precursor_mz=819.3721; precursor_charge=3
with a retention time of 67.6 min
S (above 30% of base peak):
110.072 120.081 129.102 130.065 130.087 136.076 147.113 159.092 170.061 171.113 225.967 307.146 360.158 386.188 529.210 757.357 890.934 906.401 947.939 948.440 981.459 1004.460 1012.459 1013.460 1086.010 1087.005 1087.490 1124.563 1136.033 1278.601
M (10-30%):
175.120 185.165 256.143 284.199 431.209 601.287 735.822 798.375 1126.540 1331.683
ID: WPFDVTDAM(+15.99)VPHGESVAFFC(+57.02)K
Match confidence: good, 90%
Modifications: oxidation on M9 and carbamidomethylation on C20
Chemical formula: C113H158N26O32S2
Calculated monoisotopic mass: 2455.0977 Da
Share of listed intensity explained: 47%
Cleavages seen: 7 of 20
Order not shown by the fragments: W1-P2, D4-D7, A8-V10, P11-A17
Peak assignments: 120.081 -> imm F, 1278.601 -> y(11), 159.092 -> imm W, 1087.005 -> y(19)^2+, 1013.460 -> y(18)^2+, 1004.460 -> y(18)-H2O^2+, 130.087 -> y(1)-NH3, 110.072 -> imm H, 360.158 -> int PFD, 129.102 -> y(1)-H2O, 171.113 -> int VA, 147.113 -> y(1), 981.459 -> y(18)-CH4SO^2+, 307.146 -> y(2), 601.287 -> y(4), 798.375 -> y(14)^2+, 256.143 -> a(2), 431.209 -> b(3)

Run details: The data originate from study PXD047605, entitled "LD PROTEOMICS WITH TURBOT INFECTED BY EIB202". Taxonomy: Scophthalmus maximus. Recorded for this sample: material: liver lipid droplets; time: 48 hours post-injection; treatment: PBS injection (control). The peptides come from proteins digested with trypsin. Instrument used: Q Exactive HF. Fragmentation used: HCD.